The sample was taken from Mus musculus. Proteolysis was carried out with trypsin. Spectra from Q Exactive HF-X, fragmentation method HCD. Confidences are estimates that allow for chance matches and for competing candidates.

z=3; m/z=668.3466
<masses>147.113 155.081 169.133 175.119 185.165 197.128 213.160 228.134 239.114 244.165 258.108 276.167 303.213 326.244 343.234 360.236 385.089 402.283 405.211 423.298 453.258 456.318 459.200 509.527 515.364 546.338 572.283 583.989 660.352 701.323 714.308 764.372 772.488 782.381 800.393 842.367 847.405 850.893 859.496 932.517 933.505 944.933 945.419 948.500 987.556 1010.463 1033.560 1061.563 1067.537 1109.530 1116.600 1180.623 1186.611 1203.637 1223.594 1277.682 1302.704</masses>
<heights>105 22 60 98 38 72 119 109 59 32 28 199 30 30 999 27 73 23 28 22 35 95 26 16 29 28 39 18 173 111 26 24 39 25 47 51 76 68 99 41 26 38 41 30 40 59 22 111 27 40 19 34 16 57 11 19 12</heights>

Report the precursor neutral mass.
2002.018 Da. Working: subtract the proton mass 1.00728 from the m/z, then multiply by 3.

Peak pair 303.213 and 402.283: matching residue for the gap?
The gap is 99.070, which matches valine (V), residue mass 99.068.

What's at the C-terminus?
K, lysine.

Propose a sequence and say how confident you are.
HTGYLEVSEQSQELVRK 0.99

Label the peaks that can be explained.
147.113	y1
239.114	b2
303.213	y2
402.283	y3
459.200	b4
515.364	y4
572.283	b5
701.323	b6
782.381	b7-H2O
800.393	b7
859.496	y7
987.556	y8
1116.600	y9
1186.611	y10-NH3
1203.637	y10
1302.704	y11

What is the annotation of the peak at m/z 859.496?
The m/z 859.496 peak is y7, meaning the last 7 residues (SQELVRK), charge 1+.

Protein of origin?
tRNA methyltransferase 10 homolog C (Trmt10c, Q3UFY8), residues 376 to 392.

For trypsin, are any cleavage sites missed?
1, namely after R16.

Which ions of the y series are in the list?
y1, y2, y3, y4, y7, y8, y9, y10 and y11.